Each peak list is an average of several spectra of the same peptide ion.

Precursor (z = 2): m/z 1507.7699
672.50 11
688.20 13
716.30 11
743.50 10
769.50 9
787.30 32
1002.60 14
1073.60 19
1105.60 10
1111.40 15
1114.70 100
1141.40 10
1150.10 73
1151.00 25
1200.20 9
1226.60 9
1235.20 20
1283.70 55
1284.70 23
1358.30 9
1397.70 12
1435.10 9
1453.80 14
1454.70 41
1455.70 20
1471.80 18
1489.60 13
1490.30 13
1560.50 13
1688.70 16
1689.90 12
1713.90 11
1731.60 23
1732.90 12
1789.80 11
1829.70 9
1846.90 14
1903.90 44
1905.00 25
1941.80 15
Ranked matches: {"AEVMDAVAPGGLGGTYAGNPIAC[+57.0215]VAALEVLK": "99%"}
Modified residues: carbamidomethylation on C23
Elemental formula: C132H216N34O42S2
Bonds covered: 16 of 30
Protein match: 4-aminobutyrate aminotransferase GabT (gabT, P22256)
Annotated peaks: {"672.50": "y6", "688.20": "a7", "716.30": "b7", "743.50": "y7", "787.30": "b8", "1002.60": "y9", "1073.60": "y10", "1105.60": "y23-H2O^2+", "1111.40": "b12", "1114.70": "y23^2+", "1150.10": "y24^2+", "1235.20": "y26^2+", "1283.70": "y12", "1284.70": "y12 isotope", "1358.30": "y28^2+", "1397.70": "y13", "1454.70": "y14", "1455.70": "y14 isotope", "1489.60": "b16", "1560.50": "b17", "1688.70": "y16", "1731.60": "b19", "1789.80": "y17", "1846.90": "y18", "1903.90": "y19", "1905.00": "y19 isotope", "1941.80": "b21"}

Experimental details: organism=Escherichia coli. Fragmentation: CID. Fragment masses are of low resolution, good to about 0.5 m/z.